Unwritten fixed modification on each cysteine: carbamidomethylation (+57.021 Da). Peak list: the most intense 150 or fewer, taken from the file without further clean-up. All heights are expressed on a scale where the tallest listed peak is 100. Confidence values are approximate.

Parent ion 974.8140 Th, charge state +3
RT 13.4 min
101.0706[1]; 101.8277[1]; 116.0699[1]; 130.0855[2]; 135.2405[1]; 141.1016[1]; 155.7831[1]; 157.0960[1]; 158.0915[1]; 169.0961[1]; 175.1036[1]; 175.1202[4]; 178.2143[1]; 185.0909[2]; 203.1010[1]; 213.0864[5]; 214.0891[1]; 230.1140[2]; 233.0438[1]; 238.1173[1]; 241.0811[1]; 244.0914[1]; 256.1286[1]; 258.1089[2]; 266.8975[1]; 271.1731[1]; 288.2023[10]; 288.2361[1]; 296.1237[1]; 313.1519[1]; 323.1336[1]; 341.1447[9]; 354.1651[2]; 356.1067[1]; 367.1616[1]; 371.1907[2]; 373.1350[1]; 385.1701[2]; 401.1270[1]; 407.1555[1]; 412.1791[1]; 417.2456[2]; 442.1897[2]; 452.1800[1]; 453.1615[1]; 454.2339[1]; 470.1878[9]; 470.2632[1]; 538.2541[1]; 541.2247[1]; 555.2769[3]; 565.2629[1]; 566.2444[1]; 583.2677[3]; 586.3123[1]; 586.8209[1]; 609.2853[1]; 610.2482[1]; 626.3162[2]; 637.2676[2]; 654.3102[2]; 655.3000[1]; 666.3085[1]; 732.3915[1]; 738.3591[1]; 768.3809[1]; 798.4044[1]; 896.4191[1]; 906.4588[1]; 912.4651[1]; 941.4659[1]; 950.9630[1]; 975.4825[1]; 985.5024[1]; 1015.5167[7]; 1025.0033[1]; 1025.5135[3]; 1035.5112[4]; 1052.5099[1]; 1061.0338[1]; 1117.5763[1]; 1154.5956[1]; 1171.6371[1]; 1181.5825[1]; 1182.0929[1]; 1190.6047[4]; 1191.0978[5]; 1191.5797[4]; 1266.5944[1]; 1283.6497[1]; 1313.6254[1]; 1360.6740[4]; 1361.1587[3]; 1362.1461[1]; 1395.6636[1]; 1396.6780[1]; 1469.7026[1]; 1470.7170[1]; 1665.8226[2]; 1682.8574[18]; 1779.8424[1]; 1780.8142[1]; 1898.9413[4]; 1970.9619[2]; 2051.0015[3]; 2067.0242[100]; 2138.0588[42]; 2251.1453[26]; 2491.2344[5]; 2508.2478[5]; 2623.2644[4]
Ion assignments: [(101.0706, "imm(Q)"), (141.1016, "internal AP-CO"), (158.0915, "y(1)-NH3"), (169.0961, "internal AP"), (175.1202, "y(1)"), (185.0909, "b(2)-H2O"), (203.1010, "b(2)"), (213.0864, "internal PD"), (214.0891, "internal PD isotope"), (230.1140, "internal QE-CO"), (238.1173, "internal PAS-H2O"), (244.0914, "internal DQ"), (256.1286, "internal PAS"), (258.1089, "internal QE"), (271.1731, "y(2)-NH3"), (288.2023, "y(2)"), (341.1447, "internal PDQ"), (371.1907, "internal QEL"), (373.1350, "internal DQE"), (385.1701, "internal PASE"), (417.2456, "y(3)"), (442.1897, "internal TPDQ"), (470.1878, "internal PDQE"), (583.2677, "internal PDQEL"), (586.3123, "y(9)++"), (654.3102, "internal PDQELA"), (732.3915, "y(6)"), (906.4588, "y(14)++"), (941.4659, "y(15)-NH3++"), (985.5024, "y(16)++"), (1015.5167, "y(8)"), (1025.0033, "y(17)-H2O++"), (1025.5135, "y(17)-NH3++"), (1061.0338, "y(18)-NH3++"), (1117.5763, "y(19)-NH3++"), (1154.5956, "y(9)-NH3"), (1171.6371, "y(9)"), (1181.5825, "y(20)-H2O++"), (1182.0929, "y(20)-H2O++ isotope"), (1190.6047, "y(20)++"), (1191.0978, "y(20)++ isotope"), (1283.6497, "y(10)-NH3"), (1360.6740, "y(23)++"), (1469.7026, "y(11)-NH3"), (1470.7170, "y(11)-NH3 isotope"), (1665.8226, "y(13)-NH3"), (1682.8574, "y(13)"), (1898.9413, "y(15)"), (2067.0242, "y(17)"), (2138.0588, "y(18)"), (2251.1453, "y(19)"), (2491.2344, "y(21)-NH3"), (2508.2478, "y(21)"), (2623.2644, "y(22)")]
Ranking:
1. TTPDQELAPASEPVWERPWSVEEIR (very strong)
Matched intensity: 85%; Backbone bonds with an ion: 17 of 24; Neutral mass: 2921.420 Da

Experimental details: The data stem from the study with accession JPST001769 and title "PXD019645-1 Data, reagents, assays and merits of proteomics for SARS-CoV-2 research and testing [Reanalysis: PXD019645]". Proteins were digested with trypsin. Which instrument? Orbitrap Fusion Lumos.